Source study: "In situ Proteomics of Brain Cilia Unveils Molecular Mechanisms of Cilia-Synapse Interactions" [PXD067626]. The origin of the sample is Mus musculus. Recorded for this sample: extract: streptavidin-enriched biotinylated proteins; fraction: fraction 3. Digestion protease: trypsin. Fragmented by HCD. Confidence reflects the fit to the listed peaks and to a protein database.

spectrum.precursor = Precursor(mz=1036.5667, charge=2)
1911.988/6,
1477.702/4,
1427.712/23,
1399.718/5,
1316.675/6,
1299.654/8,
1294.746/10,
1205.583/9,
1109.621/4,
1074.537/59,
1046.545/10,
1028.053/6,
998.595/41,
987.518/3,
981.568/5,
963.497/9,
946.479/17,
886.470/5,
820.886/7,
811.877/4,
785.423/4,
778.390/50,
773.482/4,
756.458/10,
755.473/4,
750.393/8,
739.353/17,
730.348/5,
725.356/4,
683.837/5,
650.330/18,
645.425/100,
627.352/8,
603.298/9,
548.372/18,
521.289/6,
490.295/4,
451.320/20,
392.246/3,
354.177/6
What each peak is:
ion	m/z
internal-QPQ	354.177
b1	392.246
y1	451.320
b2	521.289
y2	548.372
y3	645.425
b3	650.330
a4	750.393
y4-H2O	755.473
y4-NH3	756.458
y4	773.482
b4	778.390
b6	946.479
y6-NH3	981.568
y6	998.595
p-NH3^2+	1028.053
a7	1046.545
b7	1074.537
y7-NH3	1109.621
y9	1294.746
b9	1299.654
a10	1399.718
b10	1427.712
Suggested sequence: [+304.2071]-SEEQPAQPQQPPK[+304.2071], probability 99%
Chemical formula: C78[13C]14H148N20[15N]4O29
Monoisotopic mass: 2071.1195 Da
Precursor mass error: -0.3 ppm
Intensity explained: 80%
Backbone bonds with an ion: 10 of 12
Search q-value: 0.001
From protein: GRAM domain-containing protein 4 (Gramd4, Q8CB44)
Neutral mass: 2071.119 Da
Residues whose order the peaks leave open: P5-A6, P8-Q9